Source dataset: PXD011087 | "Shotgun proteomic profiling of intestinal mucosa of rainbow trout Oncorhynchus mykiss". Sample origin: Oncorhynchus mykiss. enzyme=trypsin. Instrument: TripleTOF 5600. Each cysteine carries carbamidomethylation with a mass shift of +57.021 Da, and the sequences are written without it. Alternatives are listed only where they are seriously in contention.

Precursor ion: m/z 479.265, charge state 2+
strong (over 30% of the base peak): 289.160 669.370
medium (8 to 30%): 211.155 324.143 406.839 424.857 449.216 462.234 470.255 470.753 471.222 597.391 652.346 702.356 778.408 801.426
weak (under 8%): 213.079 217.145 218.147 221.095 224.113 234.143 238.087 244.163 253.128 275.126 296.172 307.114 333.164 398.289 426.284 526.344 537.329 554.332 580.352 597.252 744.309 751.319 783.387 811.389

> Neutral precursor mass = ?
Neutral mass: 956.515 Da; formula: (m/z − 1.00728) × 2.

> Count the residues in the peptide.
8 amino acid residues.

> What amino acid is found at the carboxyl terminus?
Arginine (R)

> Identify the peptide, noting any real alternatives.
RVGIQDNR (prob. 0.99)

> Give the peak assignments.
289.160 [y2], 296.172 [b3-NH3], 398.289 [a4], 426.284 [b4], 470.255 [parent-H2O++], 470.753 [parent-NH3++], 471.222 [int IQDN], 652.346 [b6-NH3], 669.370 [b6], 702.356 [y6], 801.426 [y7]

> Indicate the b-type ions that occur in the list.
b4 and b6.